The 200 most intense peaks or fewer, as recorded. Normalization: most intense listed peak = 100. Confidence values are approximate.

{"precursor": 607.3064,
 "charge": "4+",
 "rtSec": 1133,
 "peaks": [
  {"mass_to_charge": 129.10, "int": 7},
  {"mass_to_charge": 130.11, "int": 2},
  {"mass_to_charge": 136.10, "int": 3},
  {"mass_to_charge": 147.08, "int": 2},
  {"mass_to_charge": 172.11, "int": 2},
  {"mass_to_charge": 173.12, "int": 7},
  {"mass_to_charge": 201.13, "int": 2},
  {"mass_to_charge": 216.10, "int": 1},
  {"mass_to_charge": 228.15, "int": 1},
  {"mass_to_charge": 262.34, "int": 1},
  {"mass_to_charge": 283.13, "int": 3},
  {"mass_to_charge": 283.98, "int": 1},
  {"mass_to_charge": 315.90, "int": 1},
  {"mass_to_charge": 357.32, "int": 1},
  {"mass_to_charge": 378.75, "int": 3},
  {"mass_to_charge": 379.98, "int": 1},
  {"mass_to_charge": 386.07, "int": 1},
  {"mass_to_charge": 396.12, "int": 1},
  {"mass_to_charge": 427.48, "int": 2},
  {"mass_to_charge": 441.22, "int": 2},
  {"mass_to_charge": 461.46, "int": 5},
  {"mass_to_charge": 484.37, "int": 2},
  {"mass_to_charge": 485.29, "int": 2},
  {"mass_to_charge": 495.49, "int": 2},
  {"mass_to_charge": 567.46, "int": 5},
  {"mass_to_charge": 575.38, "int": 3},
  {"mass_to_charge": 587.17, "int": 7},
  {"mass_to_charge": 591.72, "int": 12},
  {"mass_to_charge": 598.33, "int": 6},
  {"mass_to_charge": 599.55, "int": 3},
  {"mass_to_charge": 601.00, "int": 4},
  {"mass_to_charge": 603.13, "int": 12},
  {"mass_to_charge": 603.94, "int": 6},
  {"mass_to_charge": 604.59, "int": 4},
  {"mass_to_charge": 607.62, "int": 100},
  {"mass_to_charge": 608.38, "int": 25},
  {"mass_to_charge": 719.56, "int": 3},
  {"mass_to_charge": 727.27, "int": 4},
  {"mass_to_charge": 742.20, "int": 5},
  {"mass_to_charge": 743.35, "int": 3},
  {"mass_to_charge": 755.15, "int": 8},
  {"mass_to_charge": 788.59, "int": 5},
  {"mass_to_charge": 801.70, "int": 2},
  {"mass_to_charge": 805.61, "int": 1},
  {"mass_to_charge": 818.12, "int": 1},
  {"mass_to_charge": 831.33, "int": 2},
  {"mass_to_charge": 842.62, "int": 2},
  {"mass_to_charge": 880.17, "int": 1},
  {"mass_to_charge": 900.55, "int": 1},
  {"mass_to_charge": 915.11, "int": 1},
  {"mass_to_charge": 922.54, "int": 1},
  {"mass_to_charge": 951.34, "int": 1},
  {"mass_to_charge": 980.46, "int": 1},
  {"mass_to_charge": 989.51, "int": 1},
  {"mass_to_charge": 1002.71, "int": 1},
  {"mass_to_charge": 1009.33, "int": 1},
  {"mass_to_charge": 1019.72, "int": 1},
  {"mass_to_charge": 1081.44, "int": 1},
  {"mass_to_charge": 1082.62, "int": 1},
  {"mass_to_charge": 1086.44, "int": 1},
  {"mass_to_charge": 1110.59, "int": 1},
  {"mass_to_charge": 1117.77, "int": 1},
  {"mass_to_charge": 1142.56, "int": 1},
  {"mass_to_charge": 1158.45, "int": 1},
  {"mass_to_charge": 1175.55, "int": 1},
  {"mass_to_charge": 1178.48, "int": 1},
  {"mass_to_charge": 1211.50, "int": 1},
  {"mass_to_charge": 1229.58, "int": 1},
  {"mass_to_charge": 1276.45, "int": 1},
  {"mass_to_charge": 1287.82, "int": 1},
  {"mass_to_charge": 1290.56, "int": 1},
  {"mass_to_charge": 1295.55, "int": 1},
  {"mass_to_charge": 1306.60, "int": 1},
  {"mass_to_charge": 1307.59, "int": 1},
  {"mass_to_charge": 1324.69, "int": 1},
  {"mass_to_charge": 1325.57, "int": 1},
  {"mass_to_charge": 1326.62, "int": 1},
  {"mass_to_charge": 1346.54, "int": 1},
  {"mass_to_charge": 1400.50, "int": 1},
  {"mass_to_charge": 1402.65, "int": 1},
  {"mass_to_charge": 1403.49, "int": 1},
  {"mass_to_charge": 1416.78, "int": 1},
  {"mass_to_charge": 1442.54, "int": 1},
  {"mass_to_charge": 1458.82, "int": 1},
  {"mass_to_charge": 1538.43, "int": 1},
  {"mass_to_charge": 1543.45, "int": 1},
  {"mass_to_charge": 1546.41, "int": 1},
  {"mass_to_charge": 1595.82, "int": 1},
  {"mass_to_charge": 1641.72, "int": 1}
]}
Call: QRTPM[+15.9949]LHSLTQDGTWRPGNSK 98%
Mods: oxidation on M5
Formula: C102H164N34O33S
Theoretical neutral mass: 2425.1921 Da
Precursor error: +1.8 ppm
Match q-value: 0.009
Species: Mus musculus
Observed mass: 2425.196 Da
Residues the ladder does not order: Q1-T3, P4-M5, S8-T10, D12-S20
What each peak is:
129.10  y1-H2O
147.08  y1
216.10  y2-H2O
315.90  b5^2
386.07  b3
441.22  b7^2
591.72  b10^2
603.13  precursor-H2O^4
755.15  b20-NH3^3 or b20-H2O^3
842.62  y15^2
1117.77  y10

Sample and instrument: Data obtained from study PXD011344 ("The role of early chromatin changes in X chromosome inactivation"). The sample was prepared from Mus musculus. Proteins were cut into peptides with trypsin. Fragmentation was carried out by HCD, with Orbitrap Fusion as the instrument. Fragment m/z values are accurate only to about 0.5.